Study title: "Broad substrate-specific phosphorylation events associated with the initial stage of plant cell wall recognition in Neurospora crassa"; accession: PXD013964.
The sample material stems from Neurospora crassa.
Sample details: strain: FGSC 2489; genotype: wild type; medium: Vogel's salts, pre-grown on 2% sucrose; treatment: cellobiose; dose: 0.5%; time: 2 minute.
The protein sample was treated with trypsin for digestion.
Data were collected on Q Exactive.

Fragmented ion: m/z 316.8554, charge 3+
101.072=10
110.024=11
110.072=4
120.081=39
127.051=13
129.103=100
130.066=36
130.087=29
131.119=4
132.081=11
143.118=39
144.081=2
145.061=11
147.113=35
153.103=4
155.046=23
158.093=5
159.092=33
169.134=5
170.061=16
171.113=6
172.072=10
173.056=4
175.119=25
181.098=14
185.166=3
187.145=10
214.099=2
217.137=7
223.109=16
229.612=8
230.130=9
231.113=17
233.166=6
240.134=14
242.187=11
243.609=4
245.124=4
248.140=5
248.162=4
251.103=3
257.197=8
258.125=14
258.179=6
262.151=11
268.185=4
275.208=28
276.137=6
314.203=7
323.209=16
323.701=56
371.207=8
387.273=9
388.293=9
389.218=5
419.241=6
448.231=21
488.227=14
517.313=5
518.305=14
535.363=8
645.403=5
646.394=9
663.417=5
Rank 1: DGIQFIKK - 0.99
Monoisotopic mass: 947.5440 Da | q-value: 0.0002 | From protein: Probable protein transport protein Sec61 subunit gamma (9G6.310, Q9C2D4) | Location: 18-25 | Protein's organism: Neurospora crassa | Precursor neutral mass: 947.544 Da
Ions assigned:
101.072=10 [imm(Q)]
110.024=11 [?]
110.072=4 [?]
120.081=39 [imm(F)]
127.051=13 [?]
129.103=100 [y1-H2O]
130.066=36 [?]
130.087=29 [y1-NH3]
131.119=4 [?]
132.081=11 [?]
143.118=39 [?]
144.081=2 [?]
145.061=11 [a2]
147.113=35 [y1]
153.103=4 [?]
155.046=23 [b2-H2O]
158.093=5 [?]
159.092=33 [?]
169.134=5 [?]
170.061=16 [?]
171.113=6 [?]
172.072=10 [?]
173.056=4 [b2]
175.119=25 [?]
181.098=14 [?]
185.166=3 [?]
187.145=10 [?]
214.099=2 [?]
217.137=7 [?]
223.109=16 [?]
229.612=8 [?]
230.130=9 [?]
231.113=17 [?]
233.166=6 [?]
240.134=14 [?]
242.187=11 [?]
243.609=4 [?]
245.124=4 [?]
248.140=5 [?]
248.162=4 [?]
251.103=3 [?]
257.197=8 [y2-H2O]
258.125=14 [?]
258.179=6 [y2-NH3]
262.151=11 [?]
268.185=4 [y4(2+)]
275.208=28 [y2]
276.137=6 [?]
314.203=7 [?]
323.209=16 [?]
323.701=56 [y5-NH3(2+)]
371.207=8 [?]
387.273=9 [?]
388.293=9 [y3]
389.218=5 [internal IQF]
419.241=6 [?]
448.231=21 [?]
488.227=14 [?]
517.313=5 [internal QFIK]
518.305=14 [?]
535.363=8 [y4]
645.403=5 [?]
646.394=9 [y5-NH3]
663.417=5 [y5]